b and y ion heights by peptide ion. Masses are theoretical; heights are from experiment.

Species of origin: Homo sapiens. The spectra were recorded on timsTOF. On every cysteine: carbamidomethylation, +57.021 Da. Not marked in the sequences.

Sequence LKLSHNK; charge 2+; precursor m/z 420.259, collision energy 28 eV
261.156; 350 y2 / 398.215; 816 y3 / 442.302; 255 b4
485.247; 583 y4 / 598.331; 999 y5 / 693.404; 660 b6

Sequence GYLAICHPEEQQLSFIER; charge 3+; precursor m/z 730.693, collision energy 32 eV
304.162; 358 y2 / 334.176; 620 b3 / 405.213; 523 b4
417.246; 586 y3 / 518.297; 620 b5 / 564.314; 393 y4
651.346; 613 y5 / 678.328; 69 b6 / 688.346; 675 y11++
756.876; 551 y12++ / 764.430; 730 y6 / 815.387; 613 b7
836.891; 806 y13++ / 892.489; 303 y7 / 893.433; 544 y14++
928.952; 799 y15++ / 985.494; 999 y16++ / 1020.547; 152 y8
1278.632; 413 y10

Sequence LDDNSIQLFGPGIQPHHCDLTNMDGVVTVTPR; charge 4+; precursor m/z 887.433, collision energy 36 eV
373.219; 534 y3 / 458.188; 946 b4 / 472.288; 252 y4
545.220; 366 b5 / 573.336; 999 y5 / 658.304; 420 b6
672.404; 755 y6 / 771.472; 496 y7 / 786.363; 290 b7
828.494; 625 y8 / 899.447; 671 b8 / 943.521; 336 y9
1024.986; 359 y18++ / 1046.515; 290 b9 / 1074.561; 236 y10
1103.537; 191 b10 / 1251.105; 374 y23++ / 1360.116; 351 b24++
1370.695; 305 b13 / 1388.626; 778 b25++ / 1438.161; 305 b26++

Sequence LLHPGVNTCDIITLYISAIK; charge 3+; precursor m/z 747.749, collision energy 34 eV
364.234; 281 b3 / 416.737; 336 b8++ / 418.266; 258 y4
511.318; 437 y9++ / 531.350; 83 y5 / 554.266; 424 b10++
610.808; 447 b11++ / 694.413; 990 y6 / 717.874; 359 b13++
731.420; 368 b7 / 807.497; 999 y7 / 832.468; 456 b8
908.545; 479 y8 / 1021.629; 295 y9 / 1107.525; 396 b10
1134.713; 364 y10 / 1220.609; 198 b11

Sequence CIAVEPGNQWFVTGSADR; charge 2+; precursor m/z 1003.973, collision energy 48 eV
274.122; 801 b2 / 345.159; 999 b3 / 361.183; 738 y3
444.228; 507 b4 / 505.237; 539 y5 / 573.270; 904 b5
606.284; 698 y6 / 670.323; 341 b6 / 705.353; 714 y7
852.421; 238 y8 / 1038.500; 611 y9 / 1155.525; 182 b10
1166.559; 793 y10 / 1337.623; 547 y12 / 1434.676; 706 y13
1563.719; 174 y14

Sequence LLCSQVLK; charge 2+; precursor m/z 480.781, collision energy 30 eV
359.265; 999 y3 / 487.324; 913 y4 / 574.356; 599 y5
701.365; 209 b6 / 734.387; 894 y6 / 847.471; 571 y7

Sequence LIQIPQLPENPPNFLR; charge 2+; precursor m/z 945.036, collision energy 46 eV
355.234; 720 b3 / 435.271; 267 y3 / 468.318; 502 b4
693.429; 242 b6 / 743.420; 999 y6 / 857.463; 273 y7
986.505; 434 y8 / 1083.558; 254 y9 / 1146.652; 316 b10
1421.754; 192 y12

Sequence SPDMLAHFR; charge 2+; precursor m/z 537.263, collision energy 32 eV
300.119; 361 b3 / 322.187; 352 y2 / 431.159; 303 b4
459.246; 490 y3 / 530.283; 937 y4 / 544.244; 227 b5
615.281; 178 b6 / 643.367; 847 y5 / 752.340; 294 b7
774.408; 495 y6 / 889.435; 999 y7 / 899.408; 210 b8
986.488; 232 y8

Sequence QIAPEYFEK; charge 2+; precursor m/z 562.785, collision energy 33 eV
423.224; 999 y3 / 586.287; 355 y4 / 702.346; 170 b6
715.330; 148 y5 / 812.383; 377 y6 / 883.420; 437 y7